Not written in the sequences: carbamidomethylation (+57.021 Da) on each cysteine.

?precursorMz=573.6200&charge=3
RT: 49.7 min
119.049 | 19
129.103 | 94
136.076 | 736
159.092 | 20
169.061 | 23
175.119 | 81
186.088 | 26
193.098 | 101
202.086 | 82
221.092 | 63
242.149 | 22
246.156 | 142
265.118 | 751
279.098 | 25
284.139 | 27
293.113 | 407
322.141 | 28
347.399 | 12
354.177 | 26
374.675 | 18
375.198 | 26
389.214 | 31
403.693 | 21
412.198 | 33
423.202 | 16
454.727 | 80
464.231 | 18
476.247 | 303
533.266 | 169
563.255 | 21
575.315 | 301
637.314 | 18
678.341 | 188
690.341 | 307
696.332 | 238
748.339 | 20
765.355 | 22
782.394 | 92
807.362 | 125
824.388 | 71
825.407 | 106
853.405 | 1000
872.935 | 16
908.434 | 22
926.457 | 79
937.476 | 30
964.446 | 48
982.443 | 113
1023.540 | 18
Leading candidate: ANGKPWQIQYGSGNAK
Assignment confidence: 0.90
Molecular formula: C76H115N23O23 | Mass error: -9.0 ppm | Explained intensity: 33% | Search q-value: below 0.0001 | Neutral mass: 1717.838 Da
Peak assignments: 136.08: imm. Y, 476.25: y5+, 696.33: y7+, 533.27: y6+, 807.36: y8-NH3+, 129.10: y1-H2O+, 782.39: b7+, 824.39: y8+, 412.20: int. PWQ, 389.21: y4+, 937.48: y9+, 186.09: b2+, 354.18: b4-NH3+, 169.06: b2-NH3+, 403.69: y8-H2O++, 159.09: imm. W, 1023.54: b9+, 637.31: b6-NH3+
Likely interfering peptide: YEYDVTEAR [z=2] - 175.12: y1+, 246.16: y2+, 293.11: b2+, 375.20: y3+, 575.32: y5+, 690.34: y6+, 853.41: y7+, 982.44: y8+

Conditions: The biological material was derived from Caenorhabditis elegans. Recorded for this sample: material: whole worms; extract: tryptic digest of worm lysate. Enzymatic digestion was performed using trypsin. The mass spectrometer was Q Exactive.